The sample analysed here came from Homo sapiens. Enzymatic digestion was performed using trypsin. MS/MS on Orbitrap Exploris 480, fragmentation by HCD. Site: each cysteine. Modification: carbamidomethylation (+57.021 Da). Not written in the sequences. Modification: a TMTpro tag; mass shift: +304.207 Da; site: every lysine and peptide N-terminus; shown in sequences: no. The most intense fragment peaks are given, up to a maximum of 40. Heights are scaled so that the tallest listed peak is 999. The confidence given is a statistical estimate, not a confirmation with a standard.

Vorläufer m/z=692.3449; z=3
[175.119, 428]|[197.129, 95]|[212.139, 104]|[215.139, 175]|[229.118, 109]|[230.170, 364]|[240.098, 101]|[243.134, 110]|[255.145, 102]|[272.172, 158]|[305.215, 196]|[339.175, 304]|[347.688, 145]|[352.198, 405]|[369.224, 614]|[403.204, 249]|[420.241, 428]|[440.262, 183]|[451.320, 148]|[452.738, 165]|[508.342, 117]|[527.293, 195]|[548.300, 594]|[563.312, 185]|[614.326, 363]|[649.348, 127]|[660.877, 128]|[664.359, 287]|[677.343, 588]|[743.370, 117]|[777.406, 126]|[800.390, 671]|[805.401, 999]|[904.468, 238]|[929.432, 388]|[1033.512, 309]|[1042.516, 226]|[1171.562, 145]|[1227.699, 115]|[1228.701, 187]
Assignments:
* 175.119 = y1
* 215.139 = int. EL-CO
* 229.118 = int. VE
* 243.134 = int. EL
* 255.145 = y2-NH3
* 272.172 = y2
* 305.215 = tag ion
* 352.198 = y3-NH3
* 369.224 = y3
* 420.241 = b1
* 440.262 = y4
* 527.293 = y5
* 548.300 = b2
* 614.326 = y6
* 649.348 = a3
* 677.343 = b3
* 743.370 = y7
* 777.406 = a4
* 800.390 = y8
* 805.401 = b4
* 904.468 = b5
* 929.432 = y9
* 1033.512 = b6
* 1042.516 = y10
* 1171.562 = y11
Match: DQEQVELEGESSAPPR
Probability: 99%
Modified residues: only the fixed ones
Calculated monoisotopic mass: 2074.0139 Da
Precursor mass error: -0.5 ppm
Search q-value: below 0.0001
Protein match: DET1- and DDB1-associated protein 1 (DDA1, Q9BW61)
Residues: 73-88
Organism: Homo sapiens
Observed mass: 2074.013 Da